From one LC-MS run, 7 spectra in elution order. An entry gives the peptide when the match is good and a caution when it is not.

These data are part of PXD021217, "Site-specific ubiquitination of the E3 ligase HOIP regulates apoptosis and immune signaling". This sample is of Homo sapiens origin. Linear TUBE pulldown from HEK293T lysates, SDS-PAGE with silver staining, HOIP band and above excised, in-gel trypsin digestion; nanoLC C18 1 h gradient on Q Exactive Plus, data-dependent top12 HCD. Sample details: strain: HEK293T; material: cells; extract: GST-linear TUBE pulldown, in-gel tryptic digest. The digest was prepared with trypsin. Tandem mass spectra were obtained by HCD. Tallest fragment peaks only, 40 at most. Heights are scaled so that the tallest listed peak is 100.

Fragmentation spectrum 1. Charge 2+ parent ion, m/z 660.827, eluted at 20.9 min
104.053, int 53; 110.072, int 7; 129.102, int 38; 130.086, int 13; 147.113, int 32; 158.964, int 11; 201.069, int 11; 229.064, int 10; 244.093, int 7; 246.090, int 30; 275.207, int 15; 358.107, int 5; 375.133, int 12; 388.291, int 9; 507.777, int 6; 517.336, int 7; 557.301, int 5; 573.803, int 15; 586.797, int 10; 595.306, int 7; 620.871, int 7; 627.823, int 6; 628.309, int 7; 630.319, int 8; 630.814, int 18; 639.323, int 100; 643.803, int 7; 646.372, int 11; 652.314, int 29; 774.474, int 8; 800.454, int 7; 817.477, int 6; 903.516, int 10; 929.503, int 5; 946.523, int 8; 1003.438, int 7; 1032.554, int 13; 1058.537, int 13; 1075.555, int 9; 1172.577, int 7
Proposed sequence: MNEEK[Carbamyl]EELKK
ID confidence: fairly confident
PTMs: carbamylation on K5 | Monoisotopic mass: 1319.6391 Da | Matched intensity: 57% | From protein: TNFAIP3-interacting protein 1 (TNIP1, Q15025) | Protein positions: 483-492
Annotation: [(147.113, "y1"), (275.207, "y2"), (388.291, "y3"), (517.336, "y4"), (646.372, "y5"), (817.477, "y6"), (946.523, "y7"), (1075.555, "y8"), (595.306, "y9(2+)"), (246.090, "b2"), (375.133, "b3"), (129.102, "y1-18"), (130.086, "y1-17"), (800.454, "y6-17"), (1058.537, "y8-17"), (1172.577, "y9-17"), (586.797, "y9-17(2+)"), (229.064, "b2-17"), (358.107, "b3-17"), (652.314, "p-17(2+)"), (244.093, "internal NE"), (104.053, "immonium M")]

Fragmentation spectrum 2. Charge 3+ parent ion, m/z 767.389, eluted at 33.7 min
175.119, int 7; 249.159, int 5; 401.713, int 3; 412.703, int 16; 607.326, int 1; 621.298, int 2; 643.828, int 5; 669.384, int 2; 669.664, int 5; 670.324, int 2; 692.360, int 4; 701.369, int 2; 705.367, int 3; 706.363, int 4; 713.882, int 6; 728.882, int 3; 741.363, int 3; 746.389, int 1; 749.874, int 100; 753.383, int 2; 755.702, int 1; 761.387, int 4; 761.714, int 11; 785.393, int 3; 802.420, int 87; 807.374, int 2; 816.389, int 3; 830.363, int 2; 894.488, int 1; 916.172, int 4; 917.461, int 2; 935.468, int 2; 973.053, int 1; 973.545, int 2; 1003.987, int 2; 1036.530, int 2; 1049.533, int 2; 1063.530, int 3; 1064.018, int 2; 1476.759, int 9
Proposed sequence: YLHVRPQPLAGEDPPAYQAR with a sodium ion in place of a proton (+21.982 Da) (unlocalised)
ID confidence: tentative
Annotation: [(175.119, "y1"), (705.367, "y6"), (802.420, "y7"), (401.713, "y7(2+)"), (816.389, "y15(2+)"), (669.384, "b5"), (894.488, "b7"), (692.360, "b12(2+)"), (749.874, "b13(2+)"), (1063.530, "b19(2+)"), (785.393, "y7-17"), (935.468, "y17-17(2+)"), (1003.987, "y18-17(2+)"), (973.545, "b8-18"), (741.363, "b13-17(2+)"), (249.159, "a2"), (761.387, "p-18(3+)"), (761.714, "p-17(3+)")]

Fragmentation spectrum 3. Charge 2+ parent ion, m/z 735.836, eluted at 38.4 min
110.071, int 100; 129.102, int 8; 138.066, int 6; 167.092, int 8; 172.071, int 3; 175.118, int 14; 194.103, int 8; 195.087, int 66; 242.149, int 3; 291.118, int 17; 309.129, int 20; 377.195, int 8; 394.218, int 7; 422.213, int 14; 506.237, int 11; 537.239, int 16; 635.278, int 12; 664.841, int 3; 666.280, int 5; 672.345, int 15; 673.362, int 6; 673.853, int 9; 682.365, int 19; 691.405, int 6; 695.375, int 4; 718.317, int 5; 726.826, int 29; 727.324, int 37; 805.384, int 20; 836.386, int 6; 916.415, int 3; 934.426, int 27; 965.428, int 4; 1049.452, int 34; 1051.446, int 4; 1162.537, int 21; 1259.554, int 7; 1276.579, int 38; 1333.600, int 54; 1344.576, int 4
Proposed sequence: HGNLDEAVEECVR
ID confidence: fairly confident
From protein: E3 ubiquitin-protein ligase RNF31 (RNF31, Q96EP0) | Protein positions: 562-574
Annotation: [(175.118, "y1"), (377.195, "y3"), (506.237, "y4"), (635.278, "y5"), (805.384, "y7"), (934.426, "y8"), (1049.452, "y9"), (1162.537, "y10"), (1276.579, "y11"), (1333.600, "y12"), (195.087, "b2"), (309.129, "b3"), (422.213, "b4"), (537.239, "b5"), (666.280, "b6"), (836.386, "b8"), (965.428, "b9"), (916.415, "y8-18"), (1259.554, "y11-17"), (291.118, "b3-18"), (167.092, "a2"), (394.218, "a4"), (726.826, "p-18(2+)"), (727.324, "p-17(2+)"), (172.071, "internal GN"), (110.071, "immonium H")]

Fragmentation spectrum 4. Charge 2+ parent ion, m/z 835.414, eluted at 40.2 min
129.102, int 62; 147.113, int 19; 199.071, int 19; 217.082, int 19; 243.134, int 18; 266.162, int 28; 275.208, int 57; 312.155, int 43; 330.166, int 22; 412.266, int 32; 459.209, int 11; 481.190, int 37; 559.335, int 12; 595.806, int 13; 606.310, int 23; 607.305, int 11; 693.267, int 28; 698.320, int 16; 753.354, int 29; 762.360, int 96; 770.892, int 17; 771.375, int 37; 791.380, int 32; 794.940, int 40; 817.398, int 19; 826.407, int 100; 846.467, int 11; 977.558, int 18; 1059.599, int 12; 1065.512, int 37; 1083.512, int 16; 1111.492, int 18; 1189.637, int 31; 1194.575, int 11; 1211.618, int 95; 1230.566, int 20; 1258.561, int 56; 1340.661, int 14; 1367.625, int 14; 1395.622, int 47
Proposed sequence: ESLEPDAYALFHKK with a sodium ion in place of a proton (+21.982 Da); the site is not settled
ID confidence: fairly confident
From protein: E3 ubiquitin-protein ligase RNF31 (RNF31, Q96EP0) | Protein positions: 771-784
Annotation: [(147.113, "y1"), (275.208, "y2"), (412.266, "y3"), (559.335, "y4"), (977.558, "y8"), (1211.618, "y10"), (606.310, "y10(2+)"), (1340.661, "y11"), (770.892, "y13(2+)"), (217.082, "b2"), (330.166, "b3"), (459.209, "b4"), (693.267, "b6"), (1111.492, "b10"), (1258.561, "b11"), (1395.622, "b12"), (698.320, "b12(2+)"), (762.360, "b13(2+)"), (129.102, "y1-18"), (199.071, "b2-18"), (312.155, "b3-18"), (753.354, "b13-18(2+)"), (1230.566, "a11"), (1367.625, "a12"), (826.407, "p-18(2+)"), (243.134, "internal LE"), (266.162, "internal HK")]

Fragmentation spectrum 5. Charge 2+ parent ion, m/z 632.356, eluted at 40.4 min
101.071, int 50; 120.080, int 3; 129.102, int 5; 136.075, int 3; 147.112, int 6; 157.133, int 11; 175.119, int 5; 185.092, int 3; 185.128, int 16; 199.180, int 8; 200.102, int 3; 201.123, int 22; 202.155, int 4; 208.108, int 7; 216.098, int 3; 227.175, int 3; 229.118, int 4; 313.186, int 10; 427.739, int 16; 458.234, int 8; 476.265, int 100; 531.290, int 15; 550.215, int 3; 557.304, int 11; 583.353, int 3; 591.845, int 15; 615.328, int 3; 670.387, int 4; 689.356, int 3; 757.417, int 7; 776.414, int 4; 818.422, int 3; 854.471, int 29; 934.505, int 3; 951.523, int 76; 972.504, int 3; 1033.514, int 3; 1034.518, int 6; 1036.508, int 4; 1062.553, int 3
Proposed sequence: LAQPPSLVVDS[Dehydrated]R
ID confidence: tentative
Lower-ranked matches: LAQPPSLVVD[Dehydrated]SR (doubtful)
From protein: E3 ubiquitin-protein ligase RNF31 (RNF31, Q96EP0) | Protein positions: 378-389
Annotation for the first candidate: [(175.119, "y1"), (458.234, "y4"), (557.304, "y5"), (670.387, "y6"), (757.417, "y7"), (854.471, "y8"), (427.739, "y8(2+)"), (951.523, "y9"), (476.265, "y9(2+)"), (185.128, "b2"), (313.186, "b3"), (934.505, "y9-17"), (1062.553, "y10-17"), (531.290, "y10-18(2+)"), (157.133, "a2"), (185.092, "internal PS"), (200.102, "internal AQ"), (201.123, "internal SL"), (101.071, "immonium Q")]

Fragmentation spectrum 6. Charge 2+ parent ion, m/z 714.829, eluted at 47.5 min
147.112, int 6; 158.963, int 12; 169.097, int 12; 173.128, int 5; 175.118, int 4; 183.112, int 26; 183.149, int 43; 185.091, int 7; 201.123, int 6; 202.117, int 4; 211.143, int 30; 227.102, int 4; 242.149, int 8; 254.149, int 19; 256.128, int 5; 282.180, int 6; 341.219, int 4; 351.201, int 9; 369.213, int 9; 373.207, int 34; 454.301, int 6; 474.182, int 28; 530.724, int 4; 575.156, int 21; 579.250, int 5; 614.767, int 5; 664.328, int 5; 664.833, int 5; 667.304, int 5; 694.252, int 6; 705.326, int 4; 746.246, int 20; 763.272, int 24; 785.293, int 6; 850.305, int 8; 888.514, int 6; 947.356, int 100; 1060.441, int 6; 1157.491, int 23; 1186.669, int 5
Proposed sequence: LSAPLPSS[-18.0106]C[+45.9877]GDPEK
ID confidence: doubtful
Annotation: [(147.112, "y1"), (373.207, "y3"), (694.252, "y6"), (763.272, "y7"), (850.305, "y8"), (947.356, "y9"), (474.182, "y9(2+)"), (1060.441, "y10"), (530.724, "y10(2+)"), (1157.491, "y11"), (579.250, "y11(2+)"), (614.767, "y12(2+)"), (201.123, "b2"), (369.213, "b4"), (746.246, "y7-17"), (183.112, "b2-18"), (254.149, "b3-18"), (351.201, "b4-18"), (173.128, "a2"), (341.219, "a4"), (169.097, "internal AP"), (183.149, "internal PL-28"), (185.091, "internal PS"), (211.143, "internal PL"), (227.102, "internal PE"), (256.128, "internal SAP"), (282.180, "internal APL"), (575.156, "internal PSS[-18.0106]C[+45.9877]GD")]

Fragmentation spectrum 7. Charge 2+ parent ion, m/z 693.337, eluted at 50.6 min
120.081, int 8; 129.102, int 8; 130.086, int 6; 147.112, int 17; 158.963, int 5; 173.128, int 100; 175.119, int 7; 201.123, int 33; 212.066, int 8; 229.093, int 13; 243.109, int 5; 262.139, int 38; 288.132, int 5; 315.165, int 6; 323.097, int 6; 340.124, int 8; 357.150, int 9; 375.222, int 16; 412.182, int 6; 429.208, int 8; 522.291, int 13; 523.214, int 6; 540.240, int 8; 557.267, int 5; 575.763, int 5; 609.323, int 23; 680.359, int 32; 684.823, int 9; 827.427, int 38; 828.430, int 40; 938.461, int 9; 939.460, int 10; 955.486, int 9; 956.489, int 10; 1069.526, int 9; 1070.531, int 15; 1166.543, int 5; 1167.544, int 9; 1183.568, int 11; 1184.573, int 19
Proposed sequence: no reliable match